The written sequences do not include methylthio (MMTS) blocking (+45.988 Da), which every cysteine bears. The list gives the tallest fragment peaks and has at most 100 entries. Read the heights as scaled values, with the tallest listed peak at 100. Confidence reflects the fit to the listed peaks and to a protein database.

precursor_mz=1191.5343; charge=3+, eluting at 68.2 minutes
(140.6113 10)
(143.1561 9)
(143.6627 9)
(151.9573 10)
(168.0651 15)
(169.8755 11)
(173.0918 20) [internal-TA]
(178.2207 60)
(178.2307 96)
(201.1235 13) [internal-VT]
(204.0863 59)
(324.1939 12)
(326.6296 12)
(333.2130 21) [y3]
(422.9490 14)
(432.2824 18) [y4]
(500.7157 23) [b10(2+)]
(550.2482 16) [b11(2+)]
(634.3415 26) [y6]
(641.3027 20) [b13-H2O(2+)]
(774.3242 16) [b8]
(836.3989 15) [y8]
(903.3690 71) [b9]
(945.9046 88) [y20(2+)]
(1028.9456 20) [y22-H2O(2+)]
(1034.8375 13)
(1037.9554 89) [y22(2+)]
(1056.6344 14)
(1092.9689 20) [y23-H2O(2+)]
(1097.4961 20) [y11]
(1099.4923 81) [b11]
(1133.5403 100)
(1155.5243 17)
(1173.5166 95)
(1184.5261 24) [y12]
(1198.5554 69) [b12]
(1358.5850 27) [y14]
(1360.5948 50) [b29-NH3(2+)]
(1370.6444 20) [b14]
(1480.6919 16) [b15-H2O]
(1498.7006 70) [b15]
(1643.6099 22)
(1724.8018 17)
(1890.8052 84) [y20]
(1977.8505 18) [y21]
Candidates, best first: {"ADSDGAKEEPVVTAQPSPSSSSSSSSSSSSDSDVSVK": "very likely"}
Chemical formula: C141H230N40O68
Share of listed intensity explained: 62%
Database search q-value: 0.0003
Source protein: Hepatoma-derived growth factor-related protein 2 (Hdgfl2, Q3UMU9)
Position in protein: 237-273
Species: Mus musculus
Precursor neutral mass: 3571.581 Da
Order not shown by the fragments: A1-E8, T13-A14, P18-S23, S30-D31, S32-D33, S35-K37

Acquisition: Sample: Mus musculus. Experimental condition: strain: TSGFP trophoblast stem cell line; material: trophoblast stem cells; genotype: Tbl1x-3xFlag overexpression; treatment: PD0325901; dose: 3 µM; extract: anti-FLAG co-immunoprecipitation of nuclear extract, on-bead digest; method: Orbitrap Fusion Lumos. Enzymatic digestion was performed using trypsin. Fragmentation method: HCD.